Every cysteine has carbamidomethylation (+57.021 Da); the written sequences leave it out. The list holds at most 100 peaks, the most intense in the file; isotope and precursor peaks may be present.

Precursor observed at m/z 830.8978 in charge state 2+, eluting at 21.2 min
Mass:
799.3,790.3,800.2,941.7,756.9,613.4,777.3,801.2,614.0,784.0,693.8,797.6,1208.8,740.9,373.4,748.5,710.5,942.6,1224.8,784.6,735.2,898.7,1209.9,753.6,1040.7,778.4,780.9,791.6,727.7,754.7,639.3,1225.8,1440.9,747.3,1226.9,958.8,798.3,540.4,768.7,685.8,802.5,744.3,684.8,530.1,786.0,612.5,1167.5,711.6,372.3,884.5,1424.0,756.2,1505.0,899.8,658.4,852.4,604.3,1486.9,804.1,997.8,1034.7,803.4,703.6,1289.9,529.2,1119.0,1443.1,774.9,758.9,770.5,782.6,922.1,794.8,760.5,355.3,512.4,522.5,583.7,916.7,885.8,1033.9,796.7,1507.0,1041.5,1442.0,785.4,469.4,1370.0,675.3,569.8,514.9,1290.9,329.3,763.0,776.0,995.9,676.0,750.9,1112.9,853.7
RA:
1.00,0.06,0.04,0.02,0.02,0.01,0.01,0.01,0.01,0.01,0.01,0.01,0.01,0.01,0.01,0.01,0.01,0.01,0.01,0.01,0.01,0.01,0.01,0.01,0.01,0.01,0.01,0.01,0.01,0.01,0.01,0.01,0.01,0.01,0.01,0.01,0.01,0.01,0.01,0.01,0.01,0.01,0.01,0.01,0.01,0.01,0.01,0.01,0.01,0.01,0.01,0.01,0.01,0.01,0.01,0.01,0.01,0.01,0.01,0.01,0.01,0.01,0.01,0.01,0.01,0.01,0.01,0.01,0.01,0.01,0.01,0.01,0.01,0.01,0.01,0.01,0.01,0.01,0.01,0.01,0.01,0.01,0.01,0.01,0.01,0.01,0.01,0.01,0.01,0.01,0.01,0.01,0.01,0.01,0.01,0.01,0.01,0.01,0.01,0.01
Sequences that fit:
#1 AGM[+15.9949]CPAVGSSPTRPTR, probability 0.60
Measured neutral mass: 1659.781 Da
Annotation: y9-NH3 (941.7), y9-NH3 13C (942.6)

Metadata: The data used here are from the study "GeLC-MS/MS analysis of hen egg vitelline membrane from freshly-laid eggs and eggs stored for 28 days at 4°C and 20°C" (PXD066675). The sample analysed here came from Gallus gallus. The sample: strain: Lohmann Tradition laying hens; material: egg vitelline membrane; time: 0 days (freshly laid); treatment: none (freshly laid). Proteolysis was carried out with trypsin. The instrument used was LTQ Orbitrap Velos. MS2 resolution: low (0.5 m/z tolerance).